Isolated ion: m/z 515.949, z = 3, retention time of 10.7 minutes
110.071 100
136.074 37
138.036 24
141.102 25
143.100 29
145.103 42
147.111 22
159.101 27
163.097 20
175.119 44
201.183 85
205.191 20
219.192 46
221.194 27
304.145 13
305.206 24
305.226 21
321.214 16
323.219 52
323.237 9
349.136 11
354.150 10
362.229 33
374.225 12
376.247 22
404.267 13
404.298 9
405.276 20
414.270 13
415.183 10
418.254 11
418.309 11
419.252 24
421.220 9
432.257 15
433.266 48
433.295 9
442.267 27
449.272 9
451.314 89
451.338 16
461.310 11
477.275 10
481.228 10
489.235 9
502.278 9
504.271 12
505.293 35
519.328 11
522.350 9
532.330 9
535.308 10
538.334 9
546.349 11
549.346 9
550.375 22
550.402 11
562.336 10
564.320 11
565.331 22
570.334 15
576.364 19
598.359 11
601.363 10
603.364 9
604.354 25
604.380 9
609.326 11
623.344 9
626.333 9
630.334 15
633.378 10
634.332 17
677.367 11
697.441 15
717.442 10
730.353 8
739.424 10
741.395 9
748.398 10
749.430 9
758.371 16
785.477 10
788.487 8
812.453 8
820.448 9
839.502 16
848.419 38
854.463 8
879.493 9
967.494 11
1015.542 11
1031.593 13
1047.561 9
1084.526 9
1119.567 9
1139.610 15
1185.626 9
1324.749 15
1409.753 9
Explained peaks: y1 175.119; y3 374.225; b1 376.247; y4 502.278; b2 505.293; a3 576.364; b3 604.354; y5 630.334; b4 717.442; y6 758.371; b5 788.487
Best hit: [+304.2054]-AEVLAQQQAQR
Match confidence: 0.90
Chemical formula: C58[13C]7H112N21[15N]O21 | Calculated monoisotopic mass: 1544.8578 Da | Backbone bonds with an ion: 9 of 10 | Neutral mass: 1544.825 Da | Residues whose order the peaks leave open: A9-Q10

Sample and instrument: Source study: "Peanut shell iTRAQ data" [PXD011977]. Species of origin: Arachis hypogaea. Experimental condition: run type: fraction series; material: shell; extract: high-pH reversed-phase peptide fraction; itraq channels: mixed treatment conditions. Digestion: trypsin. Data were collected on TripleTOF 5600.